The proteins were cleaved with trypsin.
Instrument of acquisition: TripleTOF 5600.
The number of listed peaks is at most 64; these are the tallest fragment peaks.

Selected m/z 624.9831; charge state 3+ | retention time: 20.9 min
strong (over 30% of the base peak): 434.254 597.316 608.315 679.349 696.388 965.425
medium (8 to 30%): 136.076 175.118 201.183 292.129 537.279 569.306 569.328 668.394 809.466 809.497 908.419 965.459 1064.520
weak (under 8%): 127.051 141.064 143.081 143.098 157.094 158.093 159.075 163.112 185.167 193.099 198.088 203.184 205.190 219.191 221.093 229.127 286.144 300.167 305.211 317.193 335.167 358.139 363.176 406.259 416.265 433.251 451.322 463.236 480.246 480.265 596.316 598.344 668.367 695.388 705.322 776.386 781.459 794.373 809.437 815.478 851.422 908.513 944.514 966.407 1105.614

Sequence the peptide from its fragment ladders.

With a charge of 3+, the precursor at m/z 624.9831 amounts to 1871.927 Da as a neutral molecule.

y series, read from the C-terminus, starting from water plus a proton (19.018):
y1 175.118: +156.100 = R
y3 317.193: +142.075 = possibly A + A
y4 480.265: +163.072 = Y
y5 537.279: +57.014 = G
y6 608.315: +71.036 = A
y7 679.349: +71.034 = A
y8 794.373: +115.024 = possibly D
y? 908.419: +114.046 = possibly N, or G + G
y? 965.459: +57.040 = G
y? 1064.520: +99.061 = V
Step from the last y ion to MH+: 808.41 = a gap of unknown composition

Series: b; read from: N-terminus; start: a proton (1.007):
b1 434.254: +433.247 = E with the terminal +304.21
b2 597.316: +163.062 = Y
b3 696.388: +99.072 = V
b4 809.466: +113.078 = L/I

Combined: [+304.2054]-EYVLVG[114.046 Da][115.024 Da]AAGY[142.075 Da]R. These steps give only the mass of each gap. L stands for leucine or isoleucine, which have the same mass.

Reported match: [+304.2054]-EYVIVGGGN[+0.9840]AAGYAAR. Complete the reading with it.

114.046 Da is GG, whose residues add up to 114.043.
115.024 Da is N[+0.9840], whose residues add up to 115.027.
142.075 Da is AA, whose residues add up to 142.074.
Its calculated mass is 1871.968 Da, and the precursor gives 1871.927.

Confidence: 99%
Fragment annotation: b2 at 597.316; b3 at 696.388; b1 at 434.254; y7 at 679.349; y6 at 608.315; imm Y at 136.076; b4 at 809.466; y5 at 537.279; y1 at 175.118; y11 at 965.459; a3 at 668.394; a2 at 569.328; y12 at 1064.520; y10 at 908.419; internal AGY at 292.129; y2-NH3 at 229.127; a1 at 406.259; y3-NH3 at 300.167; y8 at 794.373; y1-NH3 at 158.093; y3 at 317.193; cleaved tag at 305.211; internal GY at 221.093; internal GY-CO at 193.099; internal AA at 143.081; y4-NH3 at 463.236; y4 at 480.265; internal VG at 157.094